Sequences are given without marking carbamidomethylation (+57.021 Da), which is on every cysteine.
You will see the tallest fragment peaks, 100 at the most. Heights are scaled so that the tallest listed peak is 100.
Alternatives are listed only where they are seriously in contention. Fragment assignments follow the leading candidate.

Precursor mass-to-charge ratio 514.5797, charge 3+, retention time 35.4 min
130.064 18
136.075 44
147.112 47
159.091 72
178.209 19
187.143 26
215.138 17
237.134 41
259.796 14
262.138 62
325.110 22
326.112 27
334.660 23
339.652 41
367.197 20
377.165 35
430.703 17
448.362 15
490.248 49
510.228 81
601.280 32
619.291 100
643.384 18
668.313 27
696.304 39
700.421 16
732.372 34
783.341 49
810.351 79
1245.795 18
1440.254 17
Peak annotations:
147.112,y1 +K
262.138,y2 +D
377.165,y3 +D
490.248,y4 +I
619.291,y5 +E
732.372,y6 +I
237.134,b2 +HV
510.228,b5 +GTD
696.304,b6 +W
810.351,b7 +N
601.280,y5-H2O
339.652,b6-H2O++
668.313,a6
159.091,immonium W
Candidates, best first:
#1 HVGTDWNIEIDDK (prob. 99%)
Modified residues: none
Chemical formula: C67H100N18O24
Theoretical neutral mass: 1540.7158 Da
Cleavages seen: 9 of 12
Taxon: Mycolicibacterium smegmatis
Order taken from the database: H1-V2, G3-D5

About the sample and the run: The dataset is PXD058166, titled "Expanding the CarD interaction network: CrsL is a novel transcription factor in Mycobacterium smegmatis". Material from Mycolicibacterium smegmatis was analysed. Sample conditions: material: cells; genotype: CarD-FLAG; treatment: anhydrotetracycline induction; dose: 1 ng/mL anhydrotetracycline; time: stationary phase (24 h); medium: Middlebrook 7H9 with 0.2% glycerol and 0.05% Tween 80; extract: anti-FLAG immunoprecipitation eluate. Digestion of the proteins employed trypsin. Instrument: Orbitrap Fusion Lumos; fragmentation: HCD.